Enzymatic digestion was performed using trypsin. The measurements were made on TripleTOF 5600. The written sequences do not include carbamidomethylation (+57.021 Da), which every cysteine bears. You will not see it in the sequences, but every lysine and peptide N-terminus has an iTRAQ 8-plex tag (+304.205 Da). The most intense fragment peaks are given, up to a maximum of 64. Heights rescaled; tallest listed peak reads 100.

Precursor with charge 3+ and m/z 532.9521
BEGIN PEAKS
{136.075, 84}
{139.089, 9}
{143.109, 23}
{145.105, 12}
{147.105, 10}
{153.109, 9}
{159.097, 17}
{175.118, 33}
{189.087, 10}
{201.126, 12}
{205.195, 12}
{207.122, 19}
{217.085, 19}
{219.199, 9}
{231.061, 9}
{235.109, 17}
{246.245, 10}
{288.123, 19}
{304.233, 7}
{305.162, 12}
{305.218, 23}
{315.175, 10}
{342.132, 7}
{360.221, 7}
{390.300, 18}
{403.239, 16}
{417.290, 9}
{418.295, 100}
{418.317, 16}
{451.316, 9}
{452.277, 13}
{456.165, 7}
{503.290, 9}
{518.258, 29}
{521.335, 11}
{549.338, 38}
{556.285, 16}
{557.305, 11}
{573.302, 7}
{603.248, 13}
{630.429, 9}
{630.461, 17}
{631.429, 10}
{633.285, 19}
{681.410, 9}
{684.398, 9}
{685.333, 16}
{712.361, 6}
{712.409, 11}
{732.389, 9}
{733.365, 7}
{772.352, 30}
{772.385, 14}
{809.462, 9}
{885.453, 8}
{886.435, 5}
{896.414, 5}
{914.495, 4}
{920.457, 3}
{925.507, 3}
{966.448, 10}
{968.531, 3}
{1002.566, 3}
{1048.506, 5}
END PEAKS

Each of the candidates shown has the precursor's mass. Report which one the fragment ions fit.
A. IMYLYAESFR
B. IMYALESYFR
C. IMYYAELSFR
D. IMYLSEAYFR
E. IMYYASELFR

D, namely IMYLSEAYFR.

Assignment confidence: confident
Ion assignments: immonium Y 136.075, y1 175.118, internal AY 235.109, y2-NH3 305.162, a1 390.300, b1 418.295, a2 521.335, b2 549.338, y4 556.285, a3 684.398, y5 685.333, b3 712.409, y6 772.352, y7 885.453, y8 1048.506